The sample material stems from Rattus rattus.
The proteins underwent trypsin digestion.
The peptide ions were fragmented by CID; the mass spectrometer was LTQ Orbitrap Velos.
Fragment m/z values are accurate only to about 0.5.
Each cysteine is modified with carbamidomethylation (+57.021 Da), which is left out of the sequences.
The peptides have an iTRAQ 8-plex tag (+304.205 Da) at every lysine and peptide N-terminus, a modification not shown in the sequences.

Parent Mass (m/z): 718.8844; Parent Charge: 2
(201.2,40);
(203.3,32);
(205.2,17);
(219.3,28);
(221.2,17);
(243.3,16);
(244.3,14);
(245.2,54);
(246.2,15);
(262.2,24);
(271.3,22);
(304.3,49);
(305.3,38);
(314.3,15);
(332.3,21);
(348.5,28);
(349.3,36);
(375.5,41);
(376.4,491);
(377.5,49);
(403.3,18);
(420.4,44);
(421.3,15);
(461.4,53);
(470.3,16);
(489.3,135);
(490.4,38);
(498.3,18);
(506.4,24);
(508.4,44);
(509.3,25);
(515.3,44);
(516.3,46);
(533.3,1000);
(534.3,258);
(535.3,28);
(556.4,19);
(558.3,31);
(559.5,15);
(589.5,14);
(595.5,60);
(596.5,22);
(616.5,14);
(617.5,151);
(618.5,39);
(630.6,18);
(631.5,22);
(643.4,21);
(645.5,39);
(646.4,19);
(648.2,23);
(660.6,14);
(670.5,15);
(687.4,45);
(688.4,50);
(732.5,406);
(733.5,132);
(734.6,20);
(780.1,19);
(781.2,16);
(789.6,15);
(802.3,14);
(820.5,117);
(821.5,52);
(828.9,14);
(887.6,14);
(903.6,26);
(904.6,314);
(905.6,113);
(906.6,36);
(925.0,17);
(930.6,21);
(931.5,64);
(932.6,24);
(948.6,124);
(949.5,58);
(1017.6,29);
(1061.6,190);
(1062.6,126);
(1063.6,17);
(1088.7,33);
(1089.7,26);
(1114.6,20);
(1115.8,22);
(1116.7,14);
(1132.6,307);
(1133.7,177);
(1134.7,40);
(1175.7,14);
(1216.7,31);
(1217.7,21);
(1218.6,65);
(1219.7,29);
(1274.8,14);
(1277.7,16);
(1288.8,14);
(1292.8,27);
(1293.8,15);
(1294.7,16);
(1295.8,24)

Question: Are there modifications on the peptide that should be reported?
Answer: None.

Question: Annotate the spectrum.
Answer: 245.2 [y2-17], 262.2 [y2], 332.3 [y3-17], 348.5 [a1], 349.3 [y3], 376.4 [b1], 377.5 [b1+i], 420.4 [y4], 421.3 [y4+i], 461.4 [a2], 489.3 [b2], 490.4 [b2+i], 533.3 [y5], 534.3 [y5+i], 617.5 [b3], 618.5 [b3+i], 631.5 [y6-17], 687.4 [y7-18], 688.4 [y7-17], 732.5 [b4], 733.5 [b4+i], 820.5 [y8], 821.5 [y8+i], 904.6 [b6], 905.6 [b6+i], 931.5 [y9-17], 932.6 [y9-17+i], 948.6 [y9], 949.5 [y9+i], 1017.6 [b7], 1061.6 [y10], 1062.6 [y10+i], 1088.7 [b8], 1089.7 [b8+i]

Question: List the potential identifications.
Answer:
  ALQDGDLASSR (0.99)

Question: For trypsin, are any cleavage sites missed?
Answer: Missed sites: 0.

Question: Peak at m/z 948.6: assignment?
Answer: The annotation at m/z 948.6 is y9, which stands for the last 9 residues (QDGDLASSR), charge 1+.

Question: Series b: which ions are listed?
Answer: b1, b2, b3, b4, b6, b7 and b8.